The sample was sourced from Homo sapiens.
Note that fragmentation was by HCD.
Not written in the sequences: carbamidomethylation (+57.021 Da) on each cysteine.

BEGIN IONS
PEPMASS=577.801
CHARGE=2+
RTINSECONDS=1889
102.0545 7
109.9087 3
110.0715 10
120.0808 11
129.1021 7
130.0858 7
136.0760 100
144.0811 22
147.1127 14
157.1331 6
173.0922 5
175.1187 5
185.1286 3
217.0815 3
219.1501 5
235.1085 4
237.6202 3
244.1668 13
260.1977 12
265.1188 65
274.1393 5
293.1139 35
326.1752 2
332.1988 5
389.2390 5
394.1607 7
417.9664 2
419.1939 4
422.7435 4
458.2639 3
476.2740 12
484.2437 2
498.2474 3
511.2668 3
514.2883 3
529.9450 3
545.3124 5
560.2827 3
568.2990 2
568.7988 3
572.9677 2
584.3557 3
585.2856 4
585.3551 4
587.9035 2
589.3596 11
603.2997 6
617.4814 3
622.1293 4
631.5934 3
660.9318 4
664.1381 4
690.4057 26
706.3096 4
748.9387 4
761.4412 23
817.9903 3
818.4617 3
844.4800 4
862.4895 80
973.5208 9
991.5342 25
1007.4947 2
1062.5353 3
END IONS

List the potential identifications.
YETATLSEIK (99%)

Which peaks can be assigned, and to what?
102.0545 imm(E), 129.1021 y1-H2O, 130.0858 y1-NH3, 136.0760 imm(Y), 147.1127 y1, 173.0922 int TA, 217.0815 int SE, 260.1977 y2, 265.1188 a2, 274.1393 int TAT, 293.1139 b2, 389.2390 y3, 394.1607 b3, 422.7435 y8-H2O++, 458.2639 y4-H2O, 476.2740 y4, 568.7988 precursor-H2O++, 589.3596 y5, 690.4057 y6, 761.4412 y7, 844.4800 y8-H2O, 862.4895 y8, 973.5208 y9-H2O, 991.5342 y9

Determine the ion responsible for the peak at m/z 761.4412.
m/z 761.4412 is identified as y7, representing the last 7 residues (ATLSEIK), charge 1+.

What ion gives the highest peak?
Ion: imm(Y). m/z: 136.0760. Corresponds to the immonium ion of tyrosine.

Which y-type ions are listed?
y1, y2, y3, y4, y5, y6, y7, y8 and y9.

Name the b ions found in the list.
b2 and b3.